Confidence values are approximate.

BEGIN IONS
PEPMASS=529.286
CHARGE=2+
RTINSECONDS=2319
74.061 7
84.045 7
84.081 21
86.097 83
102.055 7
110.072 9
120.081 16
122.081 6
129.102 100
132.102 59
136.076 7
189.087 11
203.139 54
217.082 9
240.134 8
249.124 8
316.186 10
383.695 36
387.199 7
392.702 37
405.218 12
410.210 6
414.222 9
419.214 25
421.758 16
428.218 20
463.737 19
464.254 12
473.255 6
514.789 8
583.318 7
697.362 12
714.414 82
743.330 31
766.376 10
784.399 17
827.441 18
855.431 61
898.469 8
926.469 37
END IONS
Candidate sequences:
#1 TERPVNSAAL (confidence 99%)
Modified residues: none; Molecular formula: C44H76N14O16; Intensity explained: 57%; Cleavages seen: 6 of 9; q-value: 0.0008; Protein match: Eukaryotic translation initiation factor 3 subunit I (EIF3I, Q13347); Taxon: Homo sapiens; Order not fixed by the main ion series: T1-R3, P4-V5
Ion assignments: a1+ at 74.061 | imm. E-H2O at 84.045 | imm. L/I at 86.097 | imm. E at 102.055 | y1+ at 132.102 | y2+ at 203.139 | b7-H2O++ at 383.695 | b3+ at 387.199 | b7++ at 392.702 | b8-H2O++ at 419.214 | b8++ at 428.218 | b9++ at 463.737 | b5+ at 583.318 | b6+ at 697.362 | b7+ at 784.399 | a8+ at 827.441 | b8+ at 855.431 | a9+ at 898.469 | b9+ at 926.469

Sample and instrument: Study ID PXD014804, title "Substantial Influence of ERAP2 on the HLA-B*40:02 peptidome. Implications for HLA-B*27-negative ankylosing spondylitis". Material from Homo sapiens was analysed. The sample: strain: HMy2.C1R transfected with HLA-B*40:02; material: B lymphoblastoid cells; extract: HLA class I-bound peptides (W6/32 immunoaffinity, acid elution). Measurement was carried out with no protease digestion. MS instrument: Q Exactive | fragmentation: HCD.